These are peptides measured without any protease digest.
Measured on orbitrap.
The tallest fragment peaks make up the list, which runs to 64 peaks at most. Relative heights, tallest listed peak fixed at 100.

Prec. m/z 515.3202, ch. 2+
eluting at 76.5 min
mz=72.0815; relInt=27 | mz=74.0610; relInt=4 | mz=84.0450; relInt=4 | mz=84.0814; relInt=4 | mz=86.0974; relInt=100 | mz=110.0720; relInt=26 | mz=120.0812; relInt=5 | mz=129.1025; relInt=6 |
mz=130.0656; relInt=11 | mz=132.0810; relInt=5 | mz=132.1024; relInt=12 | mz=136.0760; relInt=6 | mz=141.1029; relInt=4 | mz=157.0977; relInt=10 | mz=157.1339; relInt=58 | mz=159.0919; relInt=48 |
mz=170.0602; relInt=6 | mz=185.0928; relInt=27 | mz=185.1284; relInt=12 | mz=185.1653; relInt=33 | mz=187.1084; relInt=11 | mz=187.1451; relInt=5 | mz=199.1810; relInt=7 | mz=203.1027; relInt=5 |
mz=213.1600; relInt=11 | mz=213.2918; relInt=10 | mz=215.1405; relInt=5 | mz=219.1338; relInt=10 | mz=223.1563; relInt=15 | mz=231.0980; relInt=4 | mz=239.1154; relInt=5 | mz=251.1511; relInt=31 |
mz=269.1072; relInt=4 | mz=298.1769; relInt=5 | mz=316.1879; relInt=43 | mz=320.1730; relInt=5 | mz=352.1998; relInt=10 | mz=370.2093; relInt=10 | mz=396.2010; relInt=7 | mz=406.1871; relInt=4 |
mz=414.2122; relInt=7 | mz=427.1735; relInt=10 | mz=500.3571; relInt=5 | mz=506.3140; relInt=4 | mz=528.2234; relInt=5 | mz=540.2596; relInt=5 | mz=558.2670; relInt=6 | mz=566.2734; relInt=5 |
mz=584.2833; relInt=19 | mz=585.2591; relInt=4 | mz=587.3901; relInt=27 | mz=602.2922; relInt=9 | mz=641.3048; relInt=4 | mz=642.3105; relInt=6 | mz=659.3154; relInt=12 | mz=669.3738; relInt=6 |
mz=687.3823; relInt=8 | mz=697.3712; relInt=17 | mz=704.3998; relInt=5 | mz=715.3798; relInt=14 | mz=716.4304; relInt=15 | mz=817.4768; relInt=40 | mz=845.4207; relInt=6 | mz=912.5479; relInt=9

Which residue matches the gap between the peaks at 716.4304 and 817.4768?
Here the gap is 101.0464, a match for threonine (T) with its residue mass of 101.0477.

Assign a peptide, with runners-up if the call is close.
- VLTESVIRI - almost certain

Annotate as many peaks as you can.
72.0815 → V immonium
74.0610 → T immonium
84.0450 → E-H2O immonium
86.0974 → L/I immonium
132.1024 → y1
185.1653 → a2
213.1600 → b2
500.3571 → y4
506.3140 → precursor-H2O^2+
587.3901 → y5
716.4304 → y6
817.4768 → y7
912.5479 → y8-H2O

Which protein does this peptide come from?
Ectopic P granules protein 5 homolog (EPG5, Q9HCE0), residues 2438 to 2446.

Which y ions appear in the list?
y1, y4, y5, y6 and y7.

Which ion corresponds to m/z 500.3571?
That peak, m/z 500.3571, is y4: the last 4 residues (VIRI), charge 1+.